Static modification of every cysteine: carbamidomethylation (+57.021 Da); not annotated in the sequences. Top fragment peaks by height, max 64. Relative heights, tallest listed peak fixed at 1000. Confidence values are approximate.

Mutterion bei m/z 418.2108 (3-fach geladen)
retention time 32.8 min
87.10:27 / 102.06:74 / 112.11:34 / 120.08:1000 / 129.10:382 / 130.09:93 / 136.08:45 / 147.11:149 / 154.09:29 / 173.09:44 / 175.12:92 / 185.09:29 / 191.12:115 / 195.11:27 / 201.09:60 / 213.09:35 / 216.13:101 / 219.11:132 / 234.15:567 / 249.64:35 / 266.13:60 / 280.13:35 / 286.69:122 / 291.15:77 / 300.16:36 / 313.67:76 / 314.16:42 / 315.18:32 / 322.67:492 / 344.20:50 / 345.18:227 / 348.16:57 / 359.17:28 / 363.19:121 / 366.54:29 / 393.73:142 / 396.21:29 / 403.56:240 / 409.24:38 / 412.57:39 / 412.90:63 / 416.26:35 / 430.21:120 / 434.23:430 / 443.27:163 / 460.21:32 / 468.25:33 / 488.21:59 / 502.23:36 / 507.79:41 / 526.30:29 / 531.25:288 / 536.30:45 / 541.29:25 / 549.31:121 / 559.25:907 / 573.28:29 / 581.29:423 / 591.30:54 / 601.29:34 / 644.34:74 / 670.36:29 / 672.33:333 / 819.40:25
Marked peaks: 120.08: immonium F, 559.25: b5+, 234.15: y2+, 434.23: y4+, 581.29: y5+, 129.10: y1-H2O+, 672.33: b6+, 531.25: a5+, 345.18: y3-H2O+, 147.11: y1+, 219.11: FA internal, 363.19: y3+, 430.21: b4+, 191.12: FA-CO internal, 216.13: y2-H2O+, 130.09: y1-NH3+, 291.15: y5++, 102.06: immonium E, 644.34: a6+, 201.09: AQ(+0.98) internal, 488.21: SRDE internal, 348.16: FAQ(+0.98) internal, 591.30: y10++, 173.09: y3-H2O++, 280.13: b5++, 315.18: b3+, 359.17: SRD internal, 819.40: b7+
Candidate: ASRDEIFAQ(+0.98)SK - 0.99
PTMs: deamidation on Q9 | Chemical formula: C53H85N15O20 | Theoretical neutral mass: 1251.6095 Da | Bonds covered: 9 of 10 | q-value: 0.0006 | Order not shown by the fragments: S2-R3

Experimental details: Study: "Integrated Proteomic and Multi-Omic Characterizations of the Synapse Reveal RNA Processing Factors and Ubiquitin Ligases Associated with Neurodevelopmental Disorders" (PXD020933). Species in the dataset: Homo sapiens and Mus musculus. Experimental condition: material: cortex; genotype: wild type; treatment: immunoprecipitation with anti-CUL3; time: adult; extract: immunoprecipitate. Peptides were generated by digestion with trypsin. Instrument used: Q Exactive. Fragmentation used: HCD.